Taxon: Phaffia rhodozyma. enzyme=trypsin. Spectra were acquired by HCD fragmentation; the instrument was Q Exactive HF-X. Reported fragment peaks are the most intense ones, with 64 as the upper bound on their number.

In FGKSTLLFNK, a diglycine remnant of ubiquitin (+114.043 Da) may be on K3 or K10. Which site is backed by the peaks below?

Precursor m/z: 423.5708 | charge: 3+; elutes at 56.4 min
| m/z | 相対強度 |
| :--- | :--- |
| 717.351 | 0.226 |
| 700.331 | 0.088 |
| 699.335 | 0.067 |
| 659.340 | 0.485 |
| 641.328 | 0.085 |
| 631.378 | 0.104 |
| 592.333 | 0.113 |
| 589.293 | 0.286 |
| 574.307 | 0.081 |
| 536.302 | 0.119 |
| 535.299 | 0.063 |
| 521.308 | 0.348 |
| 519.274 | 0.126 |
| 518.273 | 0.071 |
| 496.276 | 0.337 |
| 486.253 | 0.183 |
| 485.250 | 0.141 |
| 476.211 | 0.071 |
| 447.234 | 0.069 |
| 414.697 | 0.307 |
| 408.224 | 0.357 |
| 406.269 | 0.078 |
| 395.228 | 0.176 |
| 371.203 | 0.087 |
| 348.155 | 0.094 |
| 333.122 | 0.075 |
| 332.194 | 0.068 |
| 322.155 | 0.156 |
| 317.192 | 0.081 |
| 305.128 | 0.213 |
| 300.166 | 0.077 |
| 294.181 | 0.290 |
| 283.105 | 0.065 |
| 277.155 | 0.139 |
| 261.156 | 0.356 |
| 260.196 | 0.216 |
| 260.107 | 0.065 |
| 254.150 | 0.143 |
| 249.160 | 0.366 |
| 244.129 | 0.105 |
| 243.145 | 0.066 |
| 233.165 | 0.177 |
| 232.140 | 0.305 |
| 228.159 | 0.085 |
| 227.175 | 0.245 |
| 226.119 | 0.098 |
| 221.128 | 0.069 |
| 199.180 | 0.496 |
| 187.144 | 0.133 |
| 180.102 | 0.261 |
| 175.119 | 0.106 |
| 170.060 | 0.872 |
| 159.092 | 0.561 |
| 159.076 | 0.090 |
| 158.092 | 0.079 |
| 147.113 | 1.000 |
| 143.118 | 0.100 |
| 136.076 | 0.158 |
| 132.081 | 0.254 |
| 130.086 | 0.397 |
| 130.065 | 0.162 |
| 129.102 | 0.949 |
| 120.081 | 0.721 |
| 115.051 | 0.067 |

There is a fit between y1 at 147.113, y3 at 408.224 and y4 at 521.308 and K3, and none between y1 at 147.113, y3 at 408.224 and y4 at 521.308 and K10. Site = K3; peptide = FGK(+114.04)STLLFNK.

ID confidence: confident, 99%
Peak assignments: immonium F 120.081, y1-H2O 129.102, y1-NH3 130.086, y1 147.113, y2-H2O 243.145, y2-NH3 244.129, y2 261.156, y3 408.224, b3 447.234, y4 521.308